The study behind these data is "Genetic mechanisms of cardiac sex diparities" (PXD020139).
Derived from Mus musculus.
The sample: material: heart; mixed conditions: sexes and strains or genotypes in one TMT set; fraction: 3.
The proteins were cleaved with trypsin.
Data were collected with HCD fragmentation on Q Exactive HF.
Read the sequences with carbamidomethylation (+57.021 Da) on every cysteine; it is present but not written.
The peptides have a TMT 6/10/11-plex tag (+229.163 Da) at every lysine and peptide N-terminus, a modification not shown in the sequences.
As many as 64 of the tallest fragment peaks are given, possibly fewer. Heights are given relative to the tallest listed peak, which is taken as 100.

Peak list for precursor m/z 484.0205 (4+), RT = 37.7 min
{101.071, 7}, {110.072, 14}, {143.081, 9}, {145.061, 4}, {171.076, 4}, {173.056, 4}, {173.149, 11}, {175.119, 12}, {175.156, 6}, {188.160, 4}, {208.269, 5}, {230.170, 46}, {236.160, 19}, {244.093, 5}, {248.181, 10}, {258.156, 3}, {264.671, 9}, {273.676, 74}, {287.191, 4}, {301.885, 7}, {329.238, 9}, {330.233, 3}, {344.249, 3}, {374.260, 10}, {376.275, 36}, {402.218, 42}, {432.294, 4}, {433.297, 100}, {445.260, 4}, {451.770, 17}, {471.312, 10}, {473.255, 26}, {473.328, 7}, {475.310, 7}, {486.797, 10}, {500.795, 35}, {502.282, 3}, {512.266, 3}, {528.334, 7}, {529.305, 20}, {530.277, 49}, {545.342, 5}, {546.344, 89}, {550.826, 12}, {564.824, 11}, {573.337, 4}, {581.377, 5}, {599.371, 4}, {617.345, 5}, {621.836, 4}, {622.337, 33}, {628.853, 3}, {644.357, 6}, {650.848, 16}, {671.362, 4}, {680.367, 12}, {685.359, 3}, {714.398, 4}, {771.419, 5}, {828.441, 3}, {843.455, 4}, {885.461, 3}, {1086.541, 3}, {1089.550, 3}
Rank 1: GDAGP(ox)KGADGSP(ox)GK (very likely, 90%)
Chemical formula: C73[13C]12H140N19[15N]3O28
Monoisotopic mass: 1932.0521 Da
Precursor error: +0.4 ppm
Precursor neutral mass: 1932.053 Da
Order not shown by the fragments: P5-K6
Assigned peaks: {"376.275": "y1", "433.297": "y2", "546.344": "y3", "273.676": "y3^2", "287.191": "b1", "402.218": "b2", "473.255": "b3", "530.277": "b4", "500.795": "b6^2", "529.305": "b7^2", "564.824": "b8^2", "622.337": "b9^2", "650.848": "b10^2", "528.334": "y3-18", "512.266": "b4-18", "685.359": "b11-18^2", "445.260": "a3", "502.282": "a4", "143.081": "internal GP(ox)-28", "145.061": "internal GS", "171.076": "internal GP(ox)", "173.056": "internal DG", "244.093": "internal DAG", "471.312": "internal P(ox)K", "599.371": "internal AGP(ox)K", "714.398": "internal P(ox)KGAD", "771.419": "internal P(ox)KGADG", "230.170": "cleaved tag"}